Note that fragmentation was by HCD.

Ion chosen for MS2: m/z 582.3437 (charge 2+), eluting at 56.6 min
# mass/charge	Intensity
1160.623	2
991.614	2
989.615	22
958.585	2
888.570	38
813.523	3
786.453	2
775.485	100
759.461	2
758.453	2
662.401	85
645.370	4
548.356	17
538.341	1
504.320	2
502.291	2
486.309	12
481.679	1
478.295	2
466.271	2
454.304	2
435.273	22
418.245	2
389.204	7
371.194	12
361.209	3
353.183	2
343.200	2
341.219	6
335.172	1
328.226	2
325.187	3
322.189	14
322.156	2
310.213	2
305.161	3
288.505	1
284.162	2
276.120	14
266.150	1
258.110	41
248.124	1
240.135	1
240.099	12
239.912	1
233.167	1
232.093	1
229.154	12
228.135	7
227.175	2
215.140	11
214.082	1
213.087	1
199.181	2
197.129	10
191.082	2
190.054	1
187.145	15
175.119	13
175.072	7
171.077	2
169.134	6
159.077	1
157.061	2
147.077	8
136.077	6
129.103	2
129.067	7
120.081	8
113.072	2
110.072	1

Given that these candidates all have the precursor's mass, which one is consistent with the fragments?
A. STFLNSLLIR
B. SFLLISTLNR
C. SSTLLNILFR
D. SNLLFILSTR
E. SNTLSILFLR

Candidate C, SSTLLNILFR. Ion matches (b and y): 1 for A, 1 for B, 12 for C, 1 for D and 3 for E.

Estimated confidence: 99%
Annotation: 175.119 = y1, 322.189 = y2, 435.273 = y3, 548.356 = y4, 662.401 = y5, 775.485 = y6, 888.570 = y7, 989.615 = y8, 175.072 = b2, 276.120 = b3, 389.204 = b4, 502.291 = b5, 305.161 = y2-NH3, 418.245 = y3-NH3, 645.370 = y5-NH3, 758.453 = y6-NH3, 486.309 = y8-H2O^2+, 157.061 = b2-H2O, 258.110 = b3-H2O, 371.194 = b4-H2O, 147.077 = a2, 248.124 = a3, 361.209 = a4, 187.145 = int TL-CO, 197.129 = int TL-H2O, 199.181 = int LL-CO, 215.140 = int TL, 227.175 = int LL, 228.135 = int LN, 310.213 = int TLL-H2O, 328.226 = int TLL, 341.219 = int LLN, 454.304 = int LLNI, 120.081 = imm. F